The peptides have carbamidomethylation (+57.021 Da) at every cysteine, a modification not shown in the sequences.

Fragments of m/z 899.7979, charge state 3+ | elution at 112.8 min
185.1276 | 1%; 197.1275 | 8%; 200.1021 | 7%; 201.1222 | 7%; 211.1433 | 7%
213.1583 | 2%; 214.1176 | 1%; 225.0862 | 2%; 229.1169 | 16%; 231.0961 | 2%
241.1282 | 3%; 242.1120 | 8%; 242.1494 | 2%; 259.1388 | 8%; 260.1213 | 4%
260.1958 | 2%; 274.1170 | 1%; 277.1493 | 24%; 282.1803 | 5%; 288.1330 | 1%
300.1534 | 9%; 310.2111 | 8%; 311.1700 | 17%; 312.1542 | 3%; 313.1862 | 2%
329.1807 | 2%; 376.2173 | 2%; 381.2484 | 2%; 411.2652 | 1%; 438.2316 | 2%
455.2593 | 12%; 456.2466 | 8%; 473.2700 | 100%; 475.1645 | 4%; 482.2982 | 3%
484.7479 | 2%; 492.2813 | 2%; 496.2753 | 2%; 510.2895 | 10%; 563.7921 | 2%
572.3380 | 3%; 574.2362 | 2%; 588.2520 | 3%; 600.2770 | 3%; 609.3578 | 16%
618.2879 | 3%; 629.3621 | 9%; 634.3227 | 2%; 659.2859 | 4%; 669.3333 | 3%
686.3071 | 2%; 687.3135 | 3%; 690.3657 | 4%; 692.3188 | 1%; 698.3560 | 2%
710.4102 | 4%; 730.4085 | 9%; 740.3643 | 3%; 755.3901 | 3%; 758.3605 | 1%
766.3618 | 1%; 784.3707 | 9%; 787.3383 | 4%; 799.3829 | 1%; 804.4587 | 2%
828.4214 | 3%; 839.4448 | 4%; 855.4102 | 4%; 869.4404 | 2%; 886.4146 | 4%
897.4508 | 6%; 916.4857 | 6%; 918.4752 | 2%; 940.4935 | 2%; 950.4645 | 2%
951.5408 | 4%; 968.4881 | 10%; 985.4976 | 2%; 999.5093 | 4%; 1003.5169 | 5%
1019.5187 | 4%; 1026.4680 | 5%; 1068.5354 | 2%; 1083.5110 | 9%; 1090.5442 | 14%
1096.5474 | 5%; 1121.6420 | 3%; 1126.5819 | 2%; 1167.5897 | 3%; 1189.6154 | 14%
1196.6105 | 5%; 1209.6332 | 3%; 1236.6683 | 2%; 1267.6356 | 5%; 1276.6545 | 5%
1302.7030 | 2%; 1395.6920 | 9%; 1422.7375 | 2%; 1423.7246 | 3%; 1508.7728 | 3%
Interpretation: not identified
Measured neutral mass: 2696.372 Da

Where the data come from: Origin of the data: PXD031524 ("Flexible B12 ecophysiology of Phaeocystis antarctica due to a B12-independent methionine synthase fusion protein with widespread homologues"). Sample source (organism): Phaeocystis antarctica. Peptides were produced with trypsin as the protease. Which instrument? Q Exactive.